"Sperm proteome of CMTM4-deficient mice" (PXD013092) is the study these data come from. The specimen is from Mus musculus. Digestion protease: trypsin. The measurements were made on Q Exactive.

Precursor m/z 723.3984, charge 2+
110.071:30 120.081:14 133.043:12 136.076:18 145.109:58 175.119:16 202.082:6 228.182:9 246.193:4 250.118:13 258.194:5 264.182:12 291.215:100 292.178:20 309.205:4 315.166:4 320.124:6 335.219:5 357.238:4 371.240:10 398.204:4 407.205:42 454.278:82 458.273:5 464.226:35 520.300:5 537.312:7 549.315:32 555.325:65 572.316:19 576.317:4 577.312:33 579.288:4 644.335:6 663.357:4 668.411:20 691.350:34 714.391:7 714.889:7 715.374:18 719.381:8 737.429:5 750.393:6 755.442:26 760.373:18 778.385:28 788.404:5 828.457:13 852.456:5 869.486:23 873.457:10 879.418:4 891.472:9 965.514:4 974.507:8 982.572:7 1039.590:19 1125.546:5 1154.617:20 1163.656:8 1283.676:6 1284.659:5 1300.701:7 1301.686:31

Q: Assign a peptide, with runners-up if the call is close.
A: [iTRAQ4plex]-FDGLNSLTYK[iTRAQ4plex], 0.99

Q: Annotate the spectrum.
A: [(120.08, "immonium F"), (136.08, "immonium Y"), (145.11, "intact tag"), (202.08, "internal-NS"), (264.18, "a1"), (291.22, "y1"), (292.18, "b1"), (315.17, "internal-LNS"), (407.21, "b2"), (454.28, "y2"), (464.23, "b3"), (520.30, "y8++"), (537.31, "y3-H2O"), (549.32, "a4"), (555.33, "y3"), (577.31, "b4"), (663.36, "a5"), (668.41, "y4"), (691.35, "b5"), (714.39, "precursor-H2O++"), (714.89, "precursor-NH3++"), (737.43, "y5-H2O"), (750.39, "a6"), (755.44, "y5"), (760.37, "b6-H2O"), (778.39, "b6"), (852.46, "y6-NH3"), (869.49, "y6"), (873.46, "b7-H2O"), (891.47, "b7"), (974.51, "b8-H2O"), (982.57, "y7"), (1039.59, "y8"), (1154.62, "y9")]

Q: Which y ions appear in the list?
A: y1, y2, y3, y4, y5, y6, y7, y8 and y9.

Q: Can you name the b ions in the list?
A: b1, b2, b3, b4, b5, b6 and b7.